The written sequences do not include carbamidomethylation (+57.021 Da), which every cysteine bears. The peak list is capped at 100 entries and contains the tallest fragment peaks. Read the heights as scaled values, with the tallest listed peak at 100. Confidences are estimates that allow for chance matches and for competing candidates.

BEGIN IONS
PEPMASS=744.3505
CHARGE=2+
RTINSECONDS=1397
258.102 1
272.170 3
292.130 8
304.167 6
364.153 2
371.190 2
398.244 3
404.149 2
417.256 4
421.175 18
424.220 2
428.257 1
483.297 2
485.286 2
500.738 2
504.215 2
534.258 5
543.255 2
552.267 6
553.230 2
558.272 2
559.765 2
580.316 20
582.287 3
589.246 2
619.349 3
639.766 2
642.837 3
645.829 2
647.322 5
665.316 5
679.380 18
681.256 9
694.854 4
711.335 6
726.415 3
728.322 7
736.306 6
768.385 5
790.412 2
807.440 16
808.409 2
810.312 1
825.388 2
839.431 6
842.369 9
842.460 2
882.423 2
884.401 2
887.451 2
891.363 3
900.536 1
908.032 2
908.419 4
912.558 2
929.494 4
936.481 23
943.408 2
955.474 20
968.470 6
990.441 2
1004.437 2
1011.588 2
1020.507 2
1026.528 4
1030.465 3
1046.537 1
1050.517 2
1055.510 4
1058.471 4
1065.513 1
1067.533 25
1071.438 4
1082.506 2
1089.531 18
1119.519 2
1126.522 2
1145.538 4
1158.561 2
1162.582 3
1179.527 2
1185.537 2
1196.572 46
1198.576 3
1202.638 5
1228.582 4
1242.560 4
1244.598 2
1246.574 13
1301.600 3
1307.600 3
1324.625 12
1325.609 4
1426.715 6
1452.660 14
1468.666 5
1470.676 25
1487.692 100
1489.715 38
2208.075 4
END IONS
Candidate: YQEMEQVYLER [secure]
PTMs: none
Formula: C65H98N16O22S
Monoisotopic mass: 1486.6762 Da
Matched intensity: 48%
Bond coverage: 9 of 10
Order taken from the database: E10-R11
What each peak is: 292.130 b2, 304.167 y2, 404.149 b3-17, 421.175 b3, 534.258 y8^2, 580.316 y4, 679.380 y5, 681.256 b5, 790.412 y6-17, 807.440 y6, 891.363 b7-17, 936.481 y7, 1067.533 y8, 1071.438 b8, 1179.527 y9-17, 1196.572 y9, 1307.600 y10-17, 1324.625 y10, 1487.692 p
Probable second peptide in the scan: LEQYLMEGTYNK, charge 2, m/z 744.86; its peaks: 424.220 y3, 582.287 y5, 711.335 y6, 842.369 y7, 1246.574 y10

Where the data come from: The sample under study is from Phytophthora nicotianae. Experimental condition: material: zoospore flagella membrane fraction; time: zoospore stage; medium: V8 liquid medium, then 2% water agar for 7 days, zoospores released in water; extract: membrane-enriched (Mem-PER), SDS-PAGE gel band in-gel tryptic digest. Enzymatic digestion was performed using trypsin. MS used: timsTOF Pro.